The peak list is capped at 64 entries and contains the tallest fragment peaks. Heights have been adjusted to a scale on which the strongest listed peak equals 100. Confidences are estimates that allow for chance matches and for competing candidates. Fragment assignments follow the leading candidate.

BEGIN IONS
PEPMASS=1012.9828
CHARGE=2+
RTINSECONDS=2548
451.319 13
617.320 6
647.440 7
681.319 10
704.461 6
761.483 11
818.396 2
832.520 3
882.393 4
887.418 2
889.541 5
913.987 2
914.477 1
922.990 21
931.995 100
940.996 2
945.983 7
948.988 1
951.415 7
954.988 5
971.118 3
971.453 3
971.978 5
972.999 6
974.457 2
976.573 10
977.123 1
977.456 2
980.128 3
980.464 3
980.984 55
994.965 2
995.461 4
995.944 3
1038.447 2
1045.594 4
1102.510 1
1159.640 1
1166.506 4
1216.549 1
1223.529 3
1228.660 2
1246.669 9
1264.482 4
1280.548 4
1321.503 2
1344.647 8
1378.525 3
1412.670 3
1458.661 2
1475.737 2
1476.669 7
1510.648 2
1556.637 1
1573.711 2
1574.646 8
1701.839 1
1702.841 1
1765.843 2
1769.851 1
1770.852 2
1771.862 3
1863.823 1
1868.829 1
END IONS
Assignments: 451.319: y1, 647.440: y3, 704.461: y4, 761.483: y5, 832.520: y6, 889.541: y7, 976.573: y8, 1344.647: y11, 1573.711: y13, 681.319: b3, 882.393: b5, 1264.482: b9, 1321.503: b10, 1378.525: b11, 1574.646: b13, 1045.594: y9-H3PO4, 1159.640: y10-H3PO4, 1246.669: y11-H3PO4, 1475.737: y13-H3PO4, 617.320: b3-CH4SO, 818.396: b5-CH4SO, 951.415: b6-H3PO4, 1038.447: b7-H3PO4, 1166.506: b9-H3PO4, 1223.529: b10-H3PO4, 1280.548: b11-H3PO4, 1476.669: b13-H3PO4, 1510.648: b13-CH4SO, 1556.637: b13-H2O, 980.984: prec-CH4SO++
Best match: [+304.2071]-M[+15.9949]NDSNS[+79.9663]SGAGGPVK[+304.2071] 98%
Molecular formula: C67[13C]14H136N19[15N]4O32PS | Share of listed intensity explained: 50% | Backbone bonds with an ion: 10 of 13 | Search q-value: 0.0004 | Protein: Ras-related protein Rab-8B (Rab8b, P61028) | Protein positions: 177-190

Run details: Sample: Mus musculus. Digest: trypsin. Note that the data were acquired on Orbitrap Eclipse with CID fragmentation.